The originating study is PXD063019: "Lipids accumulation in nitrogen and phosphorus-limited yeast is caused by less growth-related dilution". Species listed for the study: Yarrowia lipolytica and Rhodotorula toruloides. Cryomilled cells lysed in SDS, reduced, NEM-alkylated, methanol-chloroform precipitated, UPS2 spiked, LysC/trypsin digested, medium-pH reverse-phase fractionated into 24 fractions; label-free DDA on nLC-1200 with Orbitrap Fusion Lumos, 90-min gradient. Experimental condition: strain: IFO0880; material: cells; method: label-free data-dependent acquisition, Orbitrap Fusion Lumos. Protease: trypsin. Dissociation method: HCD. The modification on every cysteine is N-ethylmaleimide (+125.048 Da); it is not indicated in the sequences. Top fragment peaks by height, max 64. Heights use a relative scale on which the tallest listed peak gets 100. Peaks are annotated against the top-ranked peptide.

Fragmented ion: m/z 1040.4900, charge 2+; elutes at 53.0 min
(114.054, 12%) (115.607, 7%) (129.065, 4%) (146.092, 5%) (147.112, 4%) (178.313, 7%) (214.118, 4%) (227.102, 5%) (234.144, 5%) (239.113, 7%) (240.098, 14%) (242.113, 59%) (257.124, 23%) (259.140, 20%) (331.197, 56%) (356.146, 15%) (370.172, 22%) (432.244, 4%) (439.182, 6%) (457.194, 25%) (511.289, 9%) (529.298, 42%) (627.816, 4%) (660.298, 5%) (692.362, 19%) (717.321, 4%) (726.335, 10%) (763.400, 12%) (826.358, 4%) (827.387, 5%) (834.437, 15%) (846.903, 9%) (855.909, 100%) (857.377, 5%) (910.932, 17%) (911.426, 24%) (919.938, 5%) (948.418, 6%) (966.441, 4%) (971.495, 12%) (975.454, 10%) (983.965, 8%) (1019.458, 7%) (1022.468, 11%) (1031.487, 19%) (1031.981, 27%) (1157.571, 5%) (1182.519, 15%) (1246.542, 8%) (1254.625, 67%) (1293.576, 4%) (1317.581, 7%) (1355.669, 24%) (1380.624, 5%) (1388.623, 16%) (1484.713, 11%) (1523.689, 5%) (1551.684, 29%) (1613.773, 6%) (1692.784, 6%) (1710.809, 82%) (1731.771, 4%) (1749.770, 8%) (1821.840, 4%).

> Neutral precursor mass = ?
Taking the proton mass 1.00728 off the m/z and then multiplying by 2 gives 2078.965 Da.

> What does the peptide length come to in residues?
The peptide has 18 residues.

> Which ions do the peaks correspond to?
y1 at 147.112 | y2 at 234.144 | y3 at 331.197 | y4 at 432.244 | y5 at 529.298 | y6 at 692.362 | y7 at 763.400 | y8 at 834.437 | y9 at 971.495 | y10 at 1157.571 | y11 at 1254.625 | y11²⁺ at 627.816 | y12 at 1355.669 | y13 at 1484.713 | y14 at 1613.773 | y15 at 1710.809 | y15²⁺ at 855.909 | y16²⁺ at 919.938 | y17²⁺ at 983.965 | b1 at 114.054 | b2 at 242.113 | b3 at 370.172 | b7 at 826.358 | b10 at 1246.542 | b11 at 1317.581 | b12 at 1388.623 | b13 at 1551.684 | b15 at 1749.770 | y5-H2O at 511.289 | y15-H2O at 1692.784 | y15-H2O²⁺ at 846.903 | y16-NH3 at 1821.840 | y16-H2O²⁺ at 910.932 | y16-NH3²⁺ at 911.426 | y17-NH3²⁺ at 975.454 | b15-H2O at 1731.771 | a2 at 214.118 | a13 at 1523.689 | p-H2O²⁺ at 1031.487 | p-NH3²⁺ at 1031.981 | internal-PE at 227.102 | internal-QQ at 257.124 | internal-PEE at 356.146 | internal-PEET at 457.194 | internal-PWHAAY at 726.335

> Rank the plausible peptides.
(+42.01)-AQQPEETPWHAAYPTPSK (prob. 0.99)

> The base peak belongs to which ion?
At m/z 855.909: y15²⁺, corresponding to the last 15 residues (PEETPWHAAYPTPSK), charge 2+.

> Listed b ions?
b1, b2, b3, b7, b10, b11, b12, b13 and b15.

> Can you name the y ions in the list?
y1, y2, y3, y4, y5, y6, y7, y8, y9, y10, y11, y12, y13, y14, y15, y16 and y17.

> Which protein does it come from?
Rhodanese-like domain-containing protein (AAT19DRAFT_11866, A0A2S9ZVR6, Rhodotorula toruloides), residues 2 to 19.